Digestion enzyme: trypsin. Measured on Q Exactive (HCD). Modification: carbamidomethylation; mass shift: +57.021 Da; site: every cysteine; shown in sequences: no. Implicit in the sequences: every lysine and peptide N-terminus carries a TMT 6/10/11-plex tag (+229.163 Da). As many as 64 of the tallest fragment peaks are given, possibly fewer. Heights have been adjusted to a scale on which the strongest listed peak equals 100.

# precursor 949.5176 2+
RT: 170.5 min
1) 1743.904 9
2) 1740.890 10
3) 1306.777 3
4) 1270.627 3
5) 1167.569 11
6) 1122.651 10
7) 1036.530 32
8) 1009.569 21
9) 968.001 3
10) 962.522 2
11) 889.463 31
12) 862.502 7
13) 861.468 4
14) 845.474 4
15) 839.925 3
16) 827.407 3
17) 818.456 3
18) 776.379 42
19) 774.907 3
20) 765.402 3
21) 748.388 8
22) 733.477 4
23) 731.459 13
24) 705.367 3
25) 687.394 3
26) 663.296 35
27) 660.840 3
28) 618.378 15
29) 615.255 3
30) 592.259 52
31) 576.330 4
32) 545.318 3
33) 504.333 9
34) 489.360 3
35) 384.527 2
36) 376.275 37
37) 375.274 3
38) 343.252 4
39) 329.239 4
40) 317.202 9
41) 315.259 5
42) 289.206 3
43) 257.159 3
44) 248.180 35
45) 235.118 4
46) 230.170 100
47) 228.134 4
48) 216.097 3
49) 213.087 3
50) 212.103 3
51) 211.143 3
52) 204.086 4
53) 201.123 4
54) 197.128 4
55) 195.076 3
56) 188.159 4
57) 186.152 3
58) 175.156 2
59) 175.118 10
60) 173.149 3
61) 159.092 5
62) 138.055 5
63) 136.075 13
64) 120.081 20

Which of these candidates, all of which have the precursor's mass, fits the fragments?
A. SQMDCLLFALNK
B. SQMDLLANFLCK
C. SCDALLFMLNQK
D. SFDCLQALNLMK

The answer is SCDALLFMLNQK, option C.

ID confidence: 99%
Peak identities:
376.275 y1
504.333 y2
618.378 y3
731.459 y4
862.502 y5
1009.569 y6
1122.651 y7
1306.777 y9
317.202 b1
592.259 b3
663.296 b4
776.379 b5
889.463 b6
1036.530 b7
1167.569 b8
845.474 y5-17
289.206 a1
748.388 a5
861.468 a6
228.134 internal-LN
120.081 imm. F
230.170 tag ion